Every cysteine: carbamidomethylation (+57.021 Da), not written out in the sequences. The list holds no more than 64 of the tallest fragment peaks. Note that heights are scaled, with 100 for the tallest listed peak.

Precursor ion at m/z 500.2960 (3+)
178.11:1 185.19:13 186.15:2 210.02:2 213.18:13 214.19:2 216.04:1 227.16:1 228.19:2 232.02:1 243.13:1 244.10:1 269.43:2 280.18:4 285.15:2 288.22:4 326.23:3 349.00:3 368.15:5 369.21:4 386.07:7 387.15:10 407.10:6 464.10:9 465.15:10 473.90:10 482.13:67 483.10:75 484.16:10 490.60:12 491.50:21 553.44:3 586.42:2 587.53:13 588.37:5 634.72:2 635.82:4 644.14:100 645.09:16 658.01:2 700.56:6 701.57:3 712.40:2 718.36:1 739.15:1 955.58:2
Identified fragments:
- 288.22: y2
- 349.00: y6++
- 473.90: y8++
- 587.53: y10++
- 644.14: y11++
- 700.56: y12++
- 213.18: b2
- 326.23: b3
- 553.44: b5
- 185.19: a2
- 465.15: y8-H2O++ or y8-NH3++
Candidate: VILNLYSSAHLIR
ID confidence: 99%
Competing matches: none
Formula: C69H115N19O18; Calculated mass: 1497.8667 Da; Precursor mass error: -0.4 ppm; Matched intensity: 38%; Bond coverage: 6 of 12; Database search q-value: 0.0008; Species: Saccharomyces cerevisiae; Observed mass: 1497.866 Da

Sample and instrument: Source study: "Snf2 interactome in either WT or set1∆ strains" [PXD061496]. Sampled organism(s): Saccharomyces cerevisiae. Recorded for this sample: material: Snf2-GFP affinity purification; extract: GFP nanobody pull-down, in-gel trypsin digest. Digestion was done with trypsin. Instrument | Orbitrap Fusion. The fragment scans are low resolution (about ±0.5 m/z).